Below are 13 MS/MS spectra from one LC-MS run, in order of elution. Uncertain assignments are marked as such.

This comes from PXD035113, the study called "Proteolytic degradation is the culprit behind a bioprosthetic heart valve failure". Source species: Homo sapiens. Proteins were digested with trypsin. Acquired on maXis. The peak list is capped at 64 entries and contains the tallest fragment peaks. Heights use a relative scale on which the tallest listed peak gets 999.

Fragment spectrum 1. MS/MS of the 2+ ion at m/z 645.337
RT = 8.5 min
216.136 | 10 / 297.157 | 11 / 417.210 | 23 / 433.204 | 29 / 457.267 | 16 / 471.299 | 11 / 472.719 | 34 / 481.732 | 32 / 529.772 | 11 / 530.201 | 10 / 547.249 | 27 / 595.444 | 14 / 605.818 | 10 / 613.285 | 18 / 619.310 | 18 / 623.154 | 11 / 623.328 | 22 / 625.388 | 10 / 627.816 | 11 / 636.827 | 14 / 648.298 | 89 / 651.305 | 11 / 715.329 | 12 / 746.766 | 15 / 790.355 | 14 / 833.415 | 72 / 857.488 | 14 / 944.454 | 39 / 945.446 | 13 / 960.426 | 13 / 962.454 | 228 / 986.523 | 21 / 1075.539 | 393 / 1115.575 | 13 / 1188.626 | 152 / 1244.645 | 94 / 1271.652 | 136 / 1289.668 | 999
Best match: TLIEK[Carbamidomethyl]TNEER
Confidence: 75%
Peak annotations: y6^2+ = 417.210; y3 = 433.204; b4 = 457.267; y7^2+ = 481.732; y4 = 547.249; prec-17^2+ = 636.827; y5 = 648.298; y6 = 833.415; y7-18 = 944.454; y7 = 962.454; b8 = 986.523; y8 = 1075.539; y9 = 1188.626; prec = 1289.668

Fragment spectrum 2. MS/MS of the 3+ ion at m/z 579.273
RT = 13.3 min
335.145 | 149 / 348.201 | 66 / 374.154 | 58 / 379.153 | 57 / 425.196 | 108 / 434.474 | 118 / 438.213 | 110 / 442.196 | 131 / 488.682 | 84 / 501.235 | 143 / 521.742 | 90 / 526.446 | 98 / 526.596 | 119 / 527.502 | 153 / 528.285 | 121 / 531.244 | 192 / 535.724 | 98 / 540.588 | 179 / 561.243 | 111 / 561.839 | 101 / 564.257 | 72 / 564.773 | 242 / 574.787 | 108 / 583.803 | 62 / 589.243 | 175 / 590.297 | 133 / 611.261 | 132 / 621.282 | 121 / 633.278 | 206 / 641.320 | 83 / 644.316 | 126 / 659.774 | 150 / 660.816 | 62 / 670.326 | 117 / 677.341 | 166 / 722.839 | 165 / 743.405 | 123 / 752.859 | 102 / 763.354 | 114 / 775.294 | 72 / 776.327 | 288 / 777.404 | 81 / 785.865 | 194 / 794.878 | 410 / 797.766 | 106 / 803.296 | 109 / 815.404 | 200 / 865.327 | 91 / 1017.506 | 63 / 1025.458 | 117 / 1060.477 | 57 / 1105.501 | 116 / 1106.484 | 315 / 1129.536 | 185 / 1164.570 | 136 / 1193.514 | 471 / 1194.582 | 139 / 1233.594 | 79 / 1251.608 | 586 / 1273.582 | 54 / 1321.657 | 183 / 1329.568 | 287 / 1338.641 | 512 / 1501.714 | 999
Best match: FSYSSGHVH[Carbamidomethyl]LSSENK
Confidence: 35%
Other contenders: FSYSSGH[Carbamidomethyl]VHLSSENK [25%]; [Carbamidomethyl]-FSYSSGHVHLSSENK [5%]
Peak annotations, taking the likeliest candidate: y5 = 564.257; b11-18^2+ = 621.282; y12-18^2+ = 660.816; y6 = 677.341; y14-18^2+ = 785.865; y14^2+ = 794.878; y10 = 1164.570; y11-18 = 1233.594; y11 = 1251.608; y12 = 1338.641; y13 = 1501.714

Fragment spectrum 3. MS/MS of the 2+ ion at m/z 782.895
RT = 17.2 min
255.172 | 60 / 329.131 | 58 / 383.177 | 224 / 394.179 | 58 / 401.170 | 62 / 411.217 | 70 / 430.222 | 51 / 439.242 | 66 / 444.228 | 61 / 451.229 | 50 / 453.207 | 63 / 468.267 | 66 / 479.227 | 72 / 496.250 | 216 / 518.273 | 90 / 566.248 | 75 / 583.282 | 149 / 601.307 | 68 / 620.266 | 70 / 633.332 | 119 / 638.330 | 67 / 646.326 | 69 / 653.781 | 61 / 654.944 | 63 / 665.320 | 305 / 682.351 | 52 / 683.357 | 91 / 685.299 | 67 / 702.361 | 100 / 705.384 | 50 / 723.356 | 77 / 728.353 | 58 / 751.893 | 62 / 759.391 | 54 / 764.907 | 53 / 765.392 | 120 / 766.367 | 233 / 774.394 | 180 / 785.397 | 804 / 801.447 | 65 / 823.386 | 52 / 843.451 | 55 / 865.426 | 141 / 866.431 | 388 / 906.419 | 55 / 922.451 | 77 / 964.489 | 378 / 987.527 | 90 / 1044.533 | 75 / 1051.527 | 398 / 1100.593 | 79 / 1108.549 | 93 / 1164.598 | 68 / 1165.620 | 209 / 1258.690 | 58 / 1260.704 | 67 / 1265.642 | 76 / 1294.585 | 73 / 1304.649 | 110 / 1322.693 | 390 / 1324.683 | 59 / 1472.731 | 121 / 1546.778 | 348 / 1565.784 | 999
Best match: [Carbamidomethyl]-GQGTLSVVTM[Oxidation]YHAK
Confidence: 60%
Peak annotations: b4 = 401.170; b5-18 = 496.250; y4 = 518.273; b6-18 = 583.282; y5-64 = 601.307; y11^2+ = 633.332; y5 = 665.320; b7-18 = 682.351; y6-64 = 702.361; y6 = 766.367; prec-17^2+ = 774.394; y7 = 865.426; y8 = 964.489; y9-64 = 987.527; y9 = 1051.527; y10 = 1164.598; y11 = 1265.642; y12-18 = 1304.649; y12 = 1322.693

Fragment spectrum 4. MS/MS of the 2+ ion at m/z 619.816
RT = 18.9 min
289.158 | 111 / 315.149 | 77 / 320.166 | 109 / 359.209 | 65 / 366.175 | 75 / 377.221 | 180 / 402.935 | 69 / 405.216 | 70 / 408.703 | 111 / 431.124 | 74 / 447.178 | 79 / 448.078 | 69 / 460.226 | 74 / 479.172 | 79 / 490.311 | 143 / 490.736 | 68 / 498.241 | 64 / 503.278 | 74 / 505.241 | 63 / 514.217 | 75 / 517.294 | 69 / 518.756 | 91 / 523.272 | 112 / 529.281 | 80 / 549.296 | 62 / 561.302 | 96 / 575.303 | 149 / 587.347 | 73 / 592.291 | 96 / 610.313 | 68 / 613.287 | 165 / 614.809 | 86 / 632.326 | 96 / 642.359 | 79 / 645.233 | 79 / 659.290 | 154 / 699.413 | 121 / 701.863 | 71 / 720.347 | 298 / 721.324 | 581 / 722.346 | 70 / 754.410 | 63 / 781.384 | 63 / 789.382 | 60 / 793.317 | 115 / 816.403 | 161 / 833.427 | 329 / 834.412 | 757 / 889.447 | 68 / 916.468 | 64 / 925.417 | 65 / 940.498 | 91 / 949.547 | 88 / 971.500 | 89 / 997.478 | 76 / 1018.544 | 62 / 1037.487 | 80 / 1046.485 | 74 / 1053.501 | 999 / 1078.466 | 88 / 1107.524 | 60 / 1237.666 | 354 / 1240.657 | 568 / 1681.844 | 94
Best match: AIGYLN[Ammonia-loss]TGYQR
Confidence: 35%
Peak annotations: a4 = 377.221; b4 = 405.216; y7-18^2+ = 408.703; y8-17^2+ = 490.736; y9-18^2+ = 518.756; y4 = 523.272; y6 = 721.324; y7-18 = 816.403; y7 = 834.412; y8 = 997.478; y9-17 = 1037.487; b10-18 = 1046.485

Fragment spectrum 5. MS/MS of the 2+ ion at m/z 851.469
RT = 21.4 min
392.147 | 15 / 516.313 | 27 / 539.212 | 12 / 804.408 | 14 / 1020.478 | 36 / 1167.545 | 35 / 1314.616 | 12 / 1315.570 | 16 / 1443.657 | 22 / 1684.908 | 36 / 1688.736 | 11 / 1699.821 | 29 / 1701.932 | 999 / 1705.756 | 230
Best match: [Carbamidomethyl]-NVKSLEKVC[Carbamidomethyl]ADLIR
Confidence: 10%
Other contenders: NVK[Carbamidomethyl]SLEKVC[Carbamidomethyl]ADLIR [10%]; NVKSLEK[Carbamidomethyl]VC[Carbamidomethyl]ADLIR [10%]
Peak annotations, taking the likeliest candidate: y4 = 516.313; prec = 1701.932

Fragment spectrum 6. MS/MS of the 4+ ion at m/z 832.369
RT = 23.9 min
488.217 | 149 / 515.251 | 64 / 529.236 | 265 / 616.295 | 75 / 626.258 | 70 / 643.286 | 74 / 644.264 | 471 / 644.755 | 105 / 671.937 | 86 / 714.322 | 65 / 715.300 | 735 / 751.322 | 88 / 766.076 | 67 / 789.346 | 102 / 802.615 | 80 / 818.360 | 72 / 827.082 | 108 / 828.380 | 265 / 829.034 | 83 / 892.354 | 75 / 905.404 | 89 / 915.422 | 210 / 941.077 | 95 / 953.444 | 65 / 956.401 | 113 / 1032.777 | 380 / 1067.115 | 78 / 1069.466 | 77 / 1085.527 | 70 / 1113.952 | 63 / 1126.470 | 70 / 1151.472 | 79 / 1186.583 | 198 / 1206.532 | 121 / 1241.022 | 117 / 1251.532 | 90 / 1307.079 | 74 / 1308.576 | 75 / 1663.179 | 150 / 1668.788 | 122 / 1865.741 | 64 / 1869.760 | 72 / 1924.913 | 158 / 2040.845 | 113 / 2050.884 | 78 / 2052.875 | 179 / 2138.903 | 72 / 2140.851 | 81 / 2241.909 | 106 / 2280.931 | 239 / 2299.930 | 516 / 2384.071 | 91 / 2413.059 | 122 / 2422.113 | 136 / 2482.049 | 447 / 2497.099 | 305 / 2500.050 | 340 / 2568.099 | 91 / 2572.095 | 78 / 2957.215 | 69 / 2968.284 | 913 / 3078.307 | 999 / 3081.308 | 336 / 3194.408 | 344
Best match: MVQEQC[Carbamidomethyl]C[Carbamidomethyl]HSQLEELHC[Carbamidomethyl]ATGISLAN[Ammonia-loss]EQDR
Confidence: 35%
Peak annotations: b4 = 488.217; y4-18 = 529.236; y5-18 = 626.258; y5 = 644.264; b10^2+ = 644.755; y6 = 715.300; y7 = 828.380; y8 = 915.422; y26^3+ = 1032.777; y10 = 1085.527; y11 = 1186.583; b20^2+ = 1206.532; b21-18^2+ = 1241.022; b17 = 2140.851; b18 = 2241.909; b19-18 = 2280.931; b21-17 = 2482.049; y25 = 2968.284; y26-18 = 3078.307

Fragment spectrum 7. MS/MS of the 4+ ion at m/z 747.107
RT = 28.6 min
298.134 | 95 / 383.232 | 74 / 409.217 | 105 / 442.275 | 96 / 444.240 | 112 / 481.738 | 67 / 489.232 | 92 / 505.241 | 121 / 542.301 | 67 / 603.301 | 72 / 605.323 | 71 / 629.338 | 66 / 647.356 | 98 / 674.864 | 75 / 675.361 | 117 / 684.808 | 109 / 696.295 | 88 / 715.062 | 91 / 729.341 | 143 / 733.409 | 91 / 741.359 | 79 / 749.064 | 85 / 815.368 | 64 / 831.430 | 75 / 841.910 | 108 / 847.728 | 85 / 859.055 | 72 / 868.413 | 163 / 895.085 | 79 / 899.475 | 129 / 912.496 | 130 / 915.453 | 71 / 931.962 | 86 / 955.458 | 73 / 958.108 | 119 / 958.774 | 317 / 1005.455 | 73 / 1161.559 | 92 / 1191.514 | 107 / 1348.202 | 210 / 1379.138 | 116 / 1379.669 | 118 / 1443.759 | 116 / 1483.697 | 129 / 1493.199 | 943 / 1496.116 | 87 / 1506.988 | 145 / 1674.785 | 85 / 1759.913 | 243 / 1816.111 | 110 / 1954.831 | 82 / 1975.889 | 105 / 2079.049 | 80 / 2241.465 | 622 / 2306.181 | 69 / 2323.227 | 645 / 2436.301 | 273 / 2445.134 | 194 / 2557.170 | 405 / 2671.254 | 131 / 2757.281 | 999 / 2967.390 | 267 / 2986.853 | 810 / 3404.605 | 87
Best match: IDSLLENDRQQTHMLDVMQDH[Carbamidomethyl]FSR
Confidence: 35%
Peak annotations: b3-18 = 298.134; y3 = 409.217; y4 = 603.301; y19^3+ = 815.368; b16^2+ = 955.458; y23^3+ = 958.108; y9 = 1191.514; y22^2+ = 1379.138; prec^2+ = 1493.199; y20 = 2557.170; y22 = 2757.281

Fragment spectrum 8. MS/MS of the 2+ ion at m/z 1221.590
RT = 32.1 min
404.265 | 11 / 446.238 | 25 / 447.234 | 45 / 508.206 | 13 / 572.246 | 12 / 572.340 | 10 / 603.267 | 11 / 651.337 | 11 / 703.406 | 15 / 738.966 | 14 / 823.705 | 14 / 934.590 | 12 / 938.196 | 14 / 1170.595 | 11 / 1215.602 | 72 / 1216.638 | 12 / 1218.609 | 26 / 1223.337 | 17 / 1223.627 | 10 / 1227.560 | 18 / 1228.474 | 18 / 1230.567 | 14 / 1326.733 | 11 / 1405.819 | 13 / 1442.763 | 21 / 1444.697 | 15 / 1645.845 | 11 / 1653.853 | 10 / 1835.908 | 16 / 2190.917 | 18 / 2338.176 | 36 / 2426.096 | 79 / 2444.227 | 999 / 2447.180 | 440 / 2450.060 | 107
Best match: FSDASYQ[Deamidated]SINIPVTQNMVPSSR
Confidence: 35%
Other contenders: FSDASYQSINIPVTQNMVPSSR isolated at M+1 [10%]; FSDASYQSIN[Deamidated]IPVTQNMVPSSR [10%]
Peak annotations, taking the likeliest candidate: y4 = 446.238; b5 = 508.206; b11 = 1227.560

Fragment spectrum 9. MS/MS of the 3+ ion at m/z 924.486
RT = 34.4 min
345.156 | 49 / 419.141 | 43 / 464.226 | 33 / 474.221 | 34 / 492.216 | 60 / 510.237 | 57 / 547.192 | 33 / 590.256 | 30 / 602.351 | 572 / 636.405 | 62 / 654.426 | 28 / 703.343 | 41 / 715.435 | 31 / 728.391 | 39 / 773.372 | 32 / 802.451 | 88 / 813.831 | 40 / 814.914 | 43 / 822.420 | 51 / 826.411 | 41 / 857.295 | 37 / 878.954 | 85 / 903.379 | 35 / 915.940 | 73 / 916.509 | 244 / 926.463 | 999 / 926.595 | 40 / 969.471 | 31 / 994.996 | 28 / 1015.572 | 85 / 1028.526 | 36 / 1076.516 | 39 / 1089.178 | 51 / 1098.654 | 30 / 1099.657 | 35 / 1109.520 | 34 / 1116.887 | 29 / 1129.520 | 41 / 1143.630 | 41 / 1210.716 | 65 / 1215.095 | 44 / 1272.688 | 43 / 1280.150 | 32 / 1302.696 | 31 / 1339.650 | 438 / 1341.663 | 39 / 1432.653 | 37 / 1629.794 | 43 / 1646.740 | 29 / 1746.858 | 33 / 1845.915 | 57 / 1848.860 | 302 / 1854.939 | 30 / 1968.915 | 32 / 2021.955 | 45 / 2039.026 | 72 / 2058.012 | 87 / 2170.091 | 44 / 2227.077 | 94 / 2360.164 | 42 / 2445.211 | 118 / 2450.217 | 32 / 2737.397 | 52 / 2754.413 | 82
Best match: VLISLQEAKDIC[Carbamidomethyl]EEQVNSLPGSITK
Confidence: 90%
Modifications: carbamidomethylation on C12 | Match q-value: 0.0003
Peak annotations: y6 = 602.351; b6-18 = 636.405; b6 = 654.426; y7 = 715.435; y8 = 802.451; b14^2+ = 814.914; b15^2+ = 878.954; y9 = 916.509; y18^2+ = 994.996; y10 = 1015.572; y11 = 1143.630; b11 = 1210.716; y22-17^2+ = 1215.095; y12 = 1272.688; y23^2+ = 1280.150; b18-18 = 2039.026; b19 = 2170.091

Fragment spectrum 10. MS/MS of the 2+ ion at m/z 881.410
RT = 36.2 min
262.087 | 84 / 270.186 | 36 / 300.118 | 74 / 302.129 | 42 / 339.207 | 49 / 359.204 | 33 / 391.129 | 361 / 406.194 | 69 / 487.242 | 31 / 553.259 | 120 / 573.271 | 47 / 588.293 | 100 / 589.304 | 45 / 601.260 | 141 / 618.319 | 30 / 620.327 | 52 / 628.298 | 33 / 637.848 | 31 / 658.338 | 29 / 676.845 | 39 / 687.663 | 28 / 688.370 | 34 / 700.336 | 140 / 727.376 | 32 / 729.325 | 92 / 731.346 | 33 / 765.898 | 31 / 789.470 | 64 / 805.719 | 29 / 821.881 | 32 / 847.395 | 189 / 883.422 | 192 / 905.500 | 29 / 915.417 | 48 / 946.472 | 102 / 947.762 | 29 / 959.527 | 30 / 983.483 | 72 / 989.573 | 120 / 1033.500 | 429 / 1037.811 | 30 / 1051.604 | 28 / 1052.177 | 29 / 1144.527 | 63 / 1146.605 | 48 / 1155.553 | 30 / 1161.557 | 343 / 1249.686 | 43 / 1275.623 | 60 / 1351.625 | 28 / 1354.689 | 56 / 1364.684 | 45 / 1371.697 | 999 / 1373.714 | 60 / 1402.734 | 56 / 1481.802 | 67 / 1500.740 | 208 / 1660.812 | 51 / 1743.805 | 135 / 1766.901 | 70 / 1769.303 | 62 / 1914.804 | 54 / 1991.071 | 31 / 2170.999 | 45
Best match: TC[Carbamidomethyl]EPIQSVFFFSGDK
Confidence: 99%
Modifications: carbamidomethylation on C2 | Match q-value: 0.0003
Peak annotations: b2 = 262.087; y3-17 = 302.129; b3 = 391.129; y4 = 406.194; y5 = 553.259; a5 = 573.271; b5 = 601.260; y6 = 700.336; b6 = 729.325; y14-18^2+ = 821.881; y7 = 847.395; b8 = 915.417; y8 = 946.472; y9 = 1033.500; y10-17 = 1144.527; y10 = 1161.557; y12-17 = 1354.689; y12 = 1371.697; y13 = 1500.740

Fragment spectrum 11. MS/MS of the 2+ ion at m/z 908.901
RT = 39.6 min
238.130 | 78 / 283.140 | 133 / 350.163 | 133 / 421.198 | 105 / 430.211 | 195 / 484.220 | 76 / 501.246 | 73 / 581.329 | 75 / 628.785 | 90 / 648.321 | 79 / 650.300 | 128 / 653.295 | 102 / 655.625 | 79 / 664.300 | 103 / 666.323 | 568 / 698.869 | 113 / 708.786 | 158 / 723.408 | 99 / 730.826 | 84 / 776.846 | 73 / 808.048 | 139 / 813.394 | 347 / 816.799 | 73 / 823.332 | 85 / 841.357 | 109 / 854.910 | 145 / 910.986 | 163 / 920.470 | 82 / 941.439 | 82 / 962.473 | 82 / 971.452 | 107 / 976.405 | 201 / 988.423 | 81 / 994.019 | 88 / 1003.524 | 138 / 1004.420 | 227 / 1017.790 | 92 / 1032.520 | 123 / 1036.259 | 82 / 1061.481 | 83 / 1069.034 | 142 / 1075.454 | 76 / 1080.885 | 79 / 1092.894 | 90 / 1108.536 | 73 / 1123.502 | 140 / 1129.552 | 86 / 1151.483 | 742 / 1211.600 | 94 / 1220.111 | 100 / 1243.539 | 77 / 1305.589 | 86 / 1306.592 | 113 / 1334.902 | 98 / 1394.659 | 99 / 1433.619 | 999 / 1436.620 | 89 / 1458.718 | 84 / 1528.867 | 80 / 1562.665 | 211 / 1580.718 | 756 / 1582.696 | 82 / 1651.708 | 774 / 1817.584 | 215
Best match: AGEDPHSFYFPGQFAF
Confidence: 80%
Peak annotations: internal PGQ = 283.140; internal FPGQ = 430.211; internal PGQFA = 501.246; y6 = 666.323; b13-17^2+ = 708.786; y7 = 813.394; b8-18 = 823.332; b8 = 841.357; b9 = 1004.420; b10 = 1151.483; b13 = 1433.619; b14-18 = 1562.665; b15 = 1651.708

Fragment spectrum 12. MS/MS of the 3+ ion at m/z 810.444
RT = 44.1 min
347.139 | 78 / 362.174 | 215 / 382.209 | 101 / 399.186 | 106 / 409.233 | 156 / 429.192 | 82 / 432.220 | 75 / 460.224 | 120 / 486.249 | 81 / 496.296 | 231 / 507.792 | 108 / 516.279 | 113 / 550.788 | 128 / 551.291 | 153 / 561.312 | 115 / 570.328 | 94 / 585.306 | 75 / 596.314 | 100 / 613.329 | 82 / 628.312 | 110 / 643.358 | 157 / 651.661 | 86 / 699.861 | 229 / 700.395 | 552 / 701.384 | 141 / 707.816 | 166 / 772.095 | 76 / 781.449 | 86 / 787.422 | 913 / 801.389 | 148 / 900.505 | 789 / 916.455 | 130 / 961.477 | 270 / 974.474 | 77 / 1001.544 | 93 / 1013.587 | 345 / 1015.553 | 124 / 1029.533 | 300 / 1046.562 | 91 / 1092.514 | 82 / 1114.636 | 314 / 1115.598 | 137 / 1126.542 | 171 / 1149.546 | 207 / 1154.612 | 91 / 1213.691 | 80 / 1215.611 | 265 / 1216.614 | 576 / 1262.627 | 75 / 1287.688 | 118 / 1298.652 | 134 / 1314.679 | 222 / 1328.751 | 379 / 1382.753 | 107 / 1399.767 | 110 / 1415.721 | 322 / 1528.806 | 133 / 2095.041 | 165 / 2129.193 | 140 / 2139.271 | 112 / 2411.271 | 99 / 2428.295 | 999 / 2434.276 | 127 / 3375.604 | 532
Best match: N[Deamidated]GKVGLSGMAIADVTLLSGFHALR isolated at M+1
Confidence: 90%
Modifications: deamidation on N1
Peak annotations: internal SGMA = 347.139; b4-18 = 382.209; y4 = 496.296; b12^2+ = 550.788; b12^2+ M+1 = 551.291; b6 = 570.328; y5 = 643.358; b15-17^2+ = 699.861; y6 = 700.395; y7 = 787.422; y8 = 900.505; b10 = 916.455; a11 = 1001.544; y9 = 1013.587; b11 = 1029.533; y10 = 1114.636; y11 = 1213.691; b13 = 1215.611; b13 M+1 = 1216.614; b14 = 1314.679; y12 = 1328.751; y13-17 = 1382.753; y13 = 1399.767; b15 = 1415.721; b16 = 1528.806; prec = 2428.295

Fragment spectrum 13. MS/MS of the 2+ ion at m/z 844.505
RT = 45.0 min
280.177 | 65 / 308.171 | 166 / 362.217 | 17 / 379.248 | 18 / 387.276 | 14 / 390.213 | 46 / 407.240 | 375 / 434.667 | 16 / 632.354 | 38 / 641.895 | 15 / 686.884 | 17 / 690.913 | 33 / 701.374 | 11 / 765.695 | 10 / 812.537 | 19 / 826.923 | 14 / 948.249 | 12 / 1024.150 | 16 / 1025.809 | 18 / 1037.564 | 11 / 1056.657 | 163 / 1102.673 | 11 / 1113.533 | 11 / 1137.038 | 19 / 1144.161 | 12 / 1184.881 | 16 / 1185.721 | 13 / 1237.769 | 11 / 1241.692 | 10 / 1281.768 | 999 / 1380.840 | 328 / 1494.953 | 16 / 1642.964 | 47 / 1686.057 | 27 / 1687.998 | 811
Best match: [Carbamidomethyl]-HLVPGAPFLLQALVR
Confidence: 20%
Other contenders: H[Carbamidomethyl]LVPGAPFLLQALVR [20%]
Peak annotations, taking the likeliest candidate: a2 = 280.177; b2 = 308.171; a3 = 379.248; y3 = 387.276; b3 = 407.240; b6 = 632.354; y13^2+ = 690.913; y7 = 812.537; y9 = 1056.657; y12 = 1281.768; y13 = 1380.840; prec = 1687.998